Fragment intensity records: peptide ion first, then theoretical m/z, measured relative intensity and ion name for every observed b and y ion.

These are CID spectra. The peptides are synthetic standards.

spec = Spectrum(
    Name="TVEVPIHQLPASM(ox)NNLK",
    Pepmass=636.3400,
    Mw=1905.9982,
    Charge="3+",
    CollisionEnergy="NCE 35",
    msms=[(201.123, 91, "b2"), (260.197, 8, "y2"), (318.163, 1, "y5 2+"), (330.166, 65, "b3"), (361.679, 6, "y6 2+"), (374.240, 3, "y3"), (397.197, 2, "y7 2+"), (429.234, 67, "b4"), (445.724, 158, "y8 2+"), (452.748, 25, "b8 2+"), (488.283, 13, "y4"), (502.266, 11, "y9 2+"), (509.290, 135, "b9 2+"), (526.287, 5, "b5"), (557.816, 26, "b10 2+"), (566.295, 9, "y10 2+"), (593.335, 26, "b11 2+"), (634.824, 1, "y11 2+"), (635.318, 1, "y5"), (636.851, 1, "b12 2+"), (639.371, 1, "b6"), (722.350, 40, "y6"), (739.893, 561, "y13 2+"), (767.390, 15, "b14 2+"), (776.430, 5, "b7"), (789.427, 147, "y14 2+"), (793.387, 23, "y7"), (824.412, 11, "b15 2+"), (853.948, 999, "y15 2+"), (880.954, 32, "b16 2+"), (890.440, 250, "y8"), (903.483, 9, "y16 2+"), (904.489, 17, "b8"), (1003.524, 9, "y9"), (1017.573, 88, "b9"), (1114.625, 1, "b10"), (1131.583, 4, "y10"), (1185.663, 2, "b11"), (1268.642, 1, "y11"), (1381.726, 1, "y12"), (1478.778, 1, "y13")]
)

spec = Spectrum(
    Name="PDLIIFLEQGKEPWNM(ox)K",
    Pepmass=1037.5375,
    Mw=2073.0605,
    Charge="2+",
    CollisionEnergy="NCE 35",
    msms=[(294.148, 1, "y2"), (326.171, 18, "b3"), (408.191, 9, "y3"), (439.255, 25, "b4"), (503.245, 4, "y8 2+"), (552.339, 30, "b5"), (567.274, 2, "y9 2+"), (594.270, 6, "y4"), (688.337, 5, "y11 2+"), (691.323, 196, "y5"), (692.380, 10, "b12 2+"), (699.408, 47, "b6"), (740.906, 2, "b13 2+"), (761.872, 14, "y12 2+"), (812.492, 42, "b7"), (818.414, 22, "y13 2+"), (820.366, 40, "y6"), (833.946, 2, "b14 2+"), (874.956, 18, "y14 2+"), (890.967, 15, "b15 2+"), (931.498, 65, "y15 2+"), (941.534, 76, "b8"), (948.461, 28, "y7"), (964.485, 33, "b16 2+"), (1005.482, 999, "y8"), (1069.593, 53, "b9"), (1126.614, 34, "b10"), (1133.541, 33, "y9"), (1254.709, 78, "b11"), (1262.583, 72, "y10"), (1375.667, 55, "y11"), (1383.752, 291, "b12"), (1480.805, 8, "b13"), (1522.736, 88, "y12"), (1635.820, 35, "y13"), (1666.884, 37, "b14"), (1748.904, 1, "y14"), (1780.927, 29, "b15"), (1861.988, 1, "y15"), (1927.962, 3, "b16")]
)

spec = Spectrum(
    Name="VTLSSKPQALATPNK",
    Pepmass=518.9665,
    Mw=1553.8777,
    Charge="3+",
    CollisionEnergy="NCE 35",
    msms=[(147.113, 1, "y1"), (201.123, 194, "b2"), (230.132, 10, "y4 2+"), (261.156, 2, "y2"), (265.650, 1, "y5 2+"), (308.687, 1, "b6 2+"), (314.207, 12, "b3"), (322.192, 7, "y6 2+"), (357.213, 3, "b7 2+"), (357.711, 3, "y7 2+"), (358.208, 13, "y3"), (401.239, 40, "b4"), (421.243, 4, "b8 2+"), (421.740, 3, "y8 2+"), (456.761, 16, "b9 2+"), (459.256, 29, "y4"), (470.267, 27, "y9 2+"), (488.271, 14, "b5"), (513.303, 14, "b10 2+"), (530.293, 49, "y5"), (534.314, 50, "y10 2+"), (548.822, 16, "b11 2+"), (577.830, 295, "y11 2+"), (599.346, 10, "b12 2+"), (616.366, 6, "b6"), (621.346, 999, "y12 2+"), (643.377, 21, "y6"), (677.888, 12, "y13 2+"), (704.893, 4, "b14 2+"), (713.419, 3, "b7"), (714.414, 14, "y7"), (841.478, 4, "b8"), (842.473, 1, "y8"), (912.515, 11, "b9"), (939.526, 13, "y9"), (1025.599, 1, "b10"), (1067.621, 1, "y10"), (1096.636, 1, "b11"), (1197.684, 1, "b12")]
)

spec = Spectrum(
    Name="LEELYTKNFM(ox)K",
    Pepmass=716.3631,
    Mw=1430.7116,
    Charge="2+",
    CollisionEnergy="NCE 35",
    msms=[(243.134, 320, "b2"), (294.148, 88, "y2"), (342.181, 5, "y5 2+"), (372.177, 431, "b3"), (392.705, 5, "y6 2+"), (439.237, 24, "b7 2+"), (441.217, 85, "y3"), (474.236, 68, "y7 2+"), (485.261, 167, "b4"), (530.778, 284, "y8 2+"), (555.260, 452, "y4"), (569.793, 9, "b9 2+"), (595.300, 999, "y9 2+"), (648.324, 127, "b5"), (659.821, 218, "y10 2+"), (683.354, 288, "y5"), (749.372, 104, "b6"), (784.402, 809, "y6"), (877.467, 90, "b7"), (947.466, 964, "y7"), (991.509, 115, "b8"), (1060.550, 345, "y8"), (1138.578, 105, "b9"), (1189.592, 186, "y9"), (1285.613, 133, "b10"), (1318.635, 5, "y10")]
)

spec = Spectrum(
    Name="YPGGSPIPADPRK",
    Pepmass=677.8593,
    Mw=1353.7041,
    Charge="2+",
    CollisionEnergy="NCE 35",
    msms=[(261.123, 4, "b2"), (303.214, 5, "y2"), (318.145, 4, "b3"), (342.195, 4, "y6 2+"), (375.166, 7, "b4"), (400.267, 808, "y3"), (447.264, 4, "y8 2+"), (462.198, 23, "b5"), (515.294, 6, "y4"), (519.291, 12, "y10 2+"), (547.801, 49, "y11 2+"), (559.251, 5, "b6"), (586.331, 8, "y5"), (596.328, 40, "y12 2+"), (604.807, 15, "b12 2+"), (672.335, 3, "b7"), (683.383, 18, "y6"), (769.388, 2, "b8"), (796.468, 3, "y7"), (840.425, 6, "b9"), (893.520, 63, "y8"), (955.452, 999, "b10"), (980.552, 6, "y9"), (1037.574, 6, "y10"), (1052.505, 4, "b11"), (1094.595, 10, "y11"), (1191.648, 3, "y12"), (1208.606, 20, "b12")]
)

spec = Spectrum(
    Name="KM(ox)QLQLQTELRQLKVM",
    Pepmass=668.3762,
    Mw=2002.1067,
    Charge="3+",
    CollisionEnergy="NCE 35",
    msms=[(189.114, 2, "y3 2+"), (249.127, 105, "y2"), (259.144, 15, "b4 2+"), (276.138, 28, "b2"), (323.173, 17, "b5 2+"), (377.222, 55, "y3"), (379.715, 24, "b6 2+"), (404.196, 10, "b3"), (444.278, 114, "y7 2+"), (490.306, 39, "y4"), (494.268, 31, "b8 2+"), (508.800, 7, "y8 2+"), (517.280, 41, "b4"), (558.790, 50, "b9 2+"), (559.324, 34, "y9 2+"), (615.332, 49, "b10 2+"), (623.353, 94, "y10 2+"), (645.339, 88, "b5"), (679.895, 23, "y11 2+"), (693.382, 71, "b11 2+"), (743.924, 67, "y12 2+"), (757.411, 145, "b12 2+"), (758.423, 100, "b6"), (774.465, 54, "y6"), (800.466, 141, "y13 2+"), (813.953, 749, "b13 2+"), (864.495, 281, "y14 2+"), (878.001, 999, "b14 2+"), (886.482, 56, "b7"), (887.549, 57, "y7"), (927.535, 86, "b15 2+"), (938.013, 686, "y15 2+"), (987.529, 16, "b8"), (1016.592, 23, "y8"), (1116.572, 37, "b9"), (1117.640, 60, "y9"), (1229.656, 7, "b10"), (1245.698, 11, "y10"), (1358.782, 6, "y11"), (1385.757, 4, "b11"), (1486.841, 2, "y12"), (1513.816, 1, "b12"), (1599.925, 1, "y13"), (1626.900, 1, "b13")]
)

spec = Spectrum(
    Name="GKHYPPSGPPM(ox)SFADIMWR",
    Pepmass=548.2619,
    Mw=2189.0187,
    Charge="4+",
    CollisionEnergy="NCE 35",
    msms=[(162.095, 1, "b3 2+"), (175.119, 131, "y1"), (181.103, 9, "y2 2+"), (186.124, 24, "b2"), (195.104, 11, "b5 3+"), (227.455, 145, "b6 3+"), (275.473, 31, "b8 3+"), (292.153, 8, "b5 2+"), (303.165, 53, "y4 2+"), (307.824, 30, "b9 3+"), (323.183, 25, "b3"), (340.175, 90, "b10 3+"), (361.198, 300, "y2"), (384.195, 47, "b7 2+"), (396.197, 56, "y6 2+"), (412.706, 242, "b8 2+"), (418.197, 340, "b12 3+"), (461.233, 999, "b9 2+"), (467.220, 219, "b13 3+"), (469.731, 198, "y7 2+"), (486.246, 101, "b4"), (490.899, 304, "b14 3+"), (492.239, 987, "y3"), (513.247, 311, "y8 2+"), (529.242, 503, "b15 3+"), (566.936, 264, "b16 3+"), (583.277, 251, "b11 2+"), (583.299, 251, "b5"), (605.323, 248, "y4"), (610.617, 138, "b17 3+"), (626.793, 482, "b12 2+"), (635.291, 51, "y10 2+"), (672.643, 63, "b18 3+"), (680.352, 64, "b6"), (683.818, 113, "y11 2+"), (700.327, 441, "b13 2+"), (712.328, 39, "y12 2+"), (720.350, 470, "y5"), (767.383, 49, "b7"), (791.387, 462, "y6"), (793.359, 490, "b15 2+"), (804.371, 17, "y14 2+"), (824.405, 22, "b8"), (849.901, 185, "b16 2+"), (915.421, 33, "b17 2+"), (921.458, 18, "b9"), (934.429, 14, "y16 2+"), (938.455, 32, "y7"), (1008.461, 19, "b18 2+"), (1025.487, 38, "y8")]
)

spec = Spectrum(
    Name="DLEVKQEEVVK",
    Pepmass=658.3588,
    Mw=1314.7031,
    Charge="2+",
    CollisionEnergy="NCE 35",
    msms=[(229.118, 258, "b2"), (246.181, 135, "y2"), (345.250, 162, "y3"), (357.195, 15, "b6 2+"), (358.161, 496, "b3"), (421.716, 10, "b7 2+"), (430.248, 67, "y7 2+"), (457.229, 208, "b4"), (474.292, 175, "y4"), (479.782, 487, "y8 2+"), (486.238, 56, "b8 2+"), (535.772, 495, "b9 2+"), (544.303, 300, "y9 2+"), (585.306, 60, "b10 2+"), (585.324, 60, "b5"), (600.845, 999, "y10 2+"), (603.335, 208, "y5"), (713.383, 389, "b6"), (731.393, 719, "y6"), (842.425, 169, "b7"), (859.488, 890, "y7"), (958.557, 583, "y8"), (971.468, 222, "b8"), (1070.536, 290, "b9"), (1087.599, 145, "y9"), (1169.605, 300, "b10")]
)

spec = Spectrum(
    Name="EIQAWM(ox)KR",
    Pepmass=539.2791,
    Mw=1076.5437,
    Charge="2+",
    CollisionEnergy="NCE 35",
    msms=[(175.119, 120, "y1"), (243.134, 72, "b2"), (303.214, 160, "y2"), (318.668, 24, "y4 2+"), (354.187, 156, "y5 2+"), (371.193, 138, "b3"), (418.216, 606, "y6 2+"), (442.230, 104, "b4"), (450.249, 321, "y3"), (452.223, 5, "b7 2+"), (474.758, 582, "y7 2+"), (628.309, 40, "b5"), (636.329, 745, "y4"), (707.366, 999, "y5"), (775.344, 31, "b6"), (835.424, 634, "y6"), (903.439, 32, "b7"), (948.508, 3, "y7")]
)

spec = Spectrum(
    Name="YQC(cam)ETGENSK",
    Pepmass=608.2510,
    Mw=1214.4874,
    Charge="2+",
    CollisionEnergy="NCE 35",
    msms=[(234.145, 34, "y2"), (292.129, 355, "b2"), (348.188, 39, "y3"), (452.160, 135, "b3"), (462.690, 42, "y8 2+"), (477.230, 63, "y4"), (526.719, 82, "y9 2+"), (534.252, 154, "y5"), (581.202, 139, "b4"), (635.299, 142, "y6"), (682.250, 43, "b5"), (739.272, 22, "b6"), (764.342, 151, "y7"), (868.314, 11, "b7"), (924.373, 999, "y8"), (982.357, 22, "b8"), (1052.431, 21, "y9"), (1069.389, 22, "b9")]
)